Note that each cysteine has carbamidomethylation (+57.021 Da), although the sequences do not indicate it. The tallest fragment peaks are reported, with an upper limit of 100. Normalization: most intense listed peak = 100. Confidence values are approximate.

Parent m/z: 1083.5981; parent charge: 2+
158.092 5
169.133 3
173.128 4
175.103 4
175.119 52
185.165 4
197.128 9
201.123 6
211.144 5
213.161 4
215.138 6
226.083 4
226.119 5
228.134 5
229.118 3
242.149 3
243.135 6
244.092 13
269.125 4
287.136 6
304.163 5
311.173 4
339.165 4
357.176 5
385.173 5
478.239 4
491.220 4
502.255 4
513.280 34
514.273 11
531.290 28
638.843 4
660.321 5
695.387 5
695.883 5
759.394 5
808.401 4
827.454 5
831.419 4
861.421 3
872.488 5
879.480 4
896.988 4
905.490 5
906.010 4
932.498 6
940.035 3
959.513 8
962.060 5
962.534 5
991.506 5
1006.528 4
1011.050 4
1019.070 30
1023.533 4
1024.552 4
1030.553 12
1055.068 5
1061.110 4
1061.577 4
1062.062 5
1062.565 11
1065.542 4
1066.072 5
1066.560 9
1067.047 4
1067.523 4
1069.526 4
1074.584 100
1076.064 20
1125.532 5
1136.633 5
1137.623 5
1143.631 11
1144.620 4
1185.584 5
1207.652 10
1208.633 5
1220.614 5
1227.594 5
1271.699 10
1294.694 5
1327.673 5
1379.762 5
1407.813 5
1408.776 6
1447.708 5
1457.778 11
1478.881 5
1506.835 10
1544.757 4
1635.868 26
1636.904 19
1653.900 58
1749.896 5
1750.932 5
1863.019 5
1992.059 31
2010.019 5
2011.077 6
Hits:
1. ENIRPVWQLASLVENIER (prob. 90%)
PTMs: none
Calculated monoisotopic mass: 2165.1593 Da
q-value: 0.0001
Source protein: Tripartite motif-containing protein 26 (TRIM26, Q12899)
Protein positions: 63-80
Protein's organism: Homo sapiens
Order taken from the database: P5-V6
Labelled peaks:
m/z 175.119: y1
m/z 304.163: y2
m/z 531.290: y4
m/z 660.321: y5
m/z 759.394: y6
m/z 872.488: y7
m/z 959.513: y8
m/z 1030.553: y9
m/z 1143.631: y10
m/z 1271.699: y11
m/z 1457.778: y12
m/z 1653.900: y14
m/z 827.454: y14(2+)
m/z 905.490: y15(2+)
m/z 962.060: y16(2+)
m/z 1019.070: y17(2+)
m/z 244.092: b2
m/z 357.176: b3
m/z 513.280: b4
m/z 1023.533: b8
m/z 1136.633: b9
m/z 1207.652: b10
m/z 1294.694: b11
m/z 1506.835: b13
m/z 1635.868: b14
m/z 1749.896: b15
m/z 1863.019: b16
m/z 1992.059: b17
m/z 158.092: y1-NH3
m/z 287.136: y2-NH3
m/z 896.988: y15-NH3(2+)
m/z 226.083: b2-H2O
m/z 339.165: b3-H2O
m/z 1006.528: b8-NH3
m/z 638.843: b11-H2O(2+)
m/z 695.387: b12-H2O(2+)
m/z 695.883: b12-NH3(2+)
m/z 1074.584: parent-H2O(2+)
m/z 169.133: int(PV-CO)
m/z 173.128: int(SL-CO)
m/z 185.165: int(LV-CO)
m/z 197.128: int(PV)
m/z 201.123: int(SL)
m/z 213.161: int(LV)
m/z 215.138: int(IE-CO)
m/z 228.134: int(NI)
m/z 229.118: int(VE)
m/z 242.149: int(QL)
m/z 243.135: int(IE)

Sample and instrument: Organism(s): Homo sapiens. Conditions of this sample: material: cells; extract: anti-Flag immunoprecipitation. Digestion protease: trypsin. The measurements used Q Exactive HF as the mass spectrometer and HCD for fragmentation.